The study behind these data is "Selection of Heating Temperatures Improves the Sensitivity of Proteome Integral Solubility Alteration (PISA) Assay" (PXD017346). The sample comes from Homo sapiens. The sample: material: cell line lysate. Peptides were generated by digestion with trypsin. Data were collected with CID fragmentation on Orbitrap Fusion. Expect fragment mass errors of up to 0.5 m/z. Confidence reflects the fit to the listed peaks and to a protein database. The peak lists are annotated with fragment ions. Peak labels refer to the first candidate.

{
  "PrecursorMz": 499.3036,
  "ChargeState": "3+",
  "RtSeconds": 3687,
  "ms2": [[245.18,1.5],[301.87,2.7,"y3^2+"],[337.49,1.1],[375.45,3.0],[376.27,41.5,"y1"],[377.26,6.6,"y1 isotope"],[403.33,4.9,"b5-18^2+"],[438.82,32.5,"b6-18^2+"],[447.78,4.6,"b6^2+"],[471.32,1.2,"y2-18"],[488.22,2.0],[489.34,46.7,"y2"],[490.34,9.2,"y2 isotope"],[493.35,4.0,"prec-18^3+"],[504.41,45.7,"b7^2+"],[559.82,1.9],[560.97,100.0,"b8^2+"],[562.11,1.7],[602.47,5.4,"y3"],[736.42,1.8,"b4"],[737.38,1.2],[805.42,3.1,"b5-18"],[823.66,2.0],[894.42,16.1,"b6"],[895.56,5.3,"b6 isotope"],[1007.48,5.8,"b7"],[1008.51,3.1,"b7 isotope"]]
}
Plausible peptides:
- [TMT6plex]-MDLFSALIK[TMT6plex] (0.99)
Formula: C64[13C]8H120N12[15N]2O17S
Precursor mass error: +0.3 ppm
Bond coverage: 4 of 8
Protein: (E3-independent) E2 ubiquitin-conjugating enzyme (UBE2O, Q9C0C9)
Protein's organism: Homo sapiens
Measured neutral mass: 1494.889 Da
Residues whose order the peaks leave open: M1-F4, S5-A6